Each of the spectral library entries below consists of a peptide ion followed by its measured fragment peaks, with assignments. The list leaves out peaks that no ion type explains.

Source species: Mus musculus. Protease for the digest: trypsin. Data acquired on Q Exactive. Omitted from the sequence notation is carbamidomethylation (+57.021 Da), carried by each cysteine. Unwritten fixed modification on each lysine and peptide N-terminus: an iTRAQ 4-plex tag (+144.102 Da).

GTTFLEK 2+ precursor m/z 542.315
(145.108 28) [intact tag];
(174.134 15) [a1];
(202.130 23) [b1];
(275.183 15) [a2];
(291.215 100) [y1];
(303.178 17) [b2];
(376.232 8) [a3];
(386.215 20) [b3-H2O];
(402.247 19) [y2-H2O];
(404.226 20) [b3];
(420.257 53) [y2];
(523.300 25) [a4];
(533.308 14) [prec-H2O++];
(533.343 34) [y3];
(551.295 35) [b4];
(636.383 7) [a5];
(664.380 19) [b5];
(680.411 43) [y4];
(781.458 28) [y5];
(793.420 13) [b6];
(882.507 20) [y6]
Confidence in the match: fairly high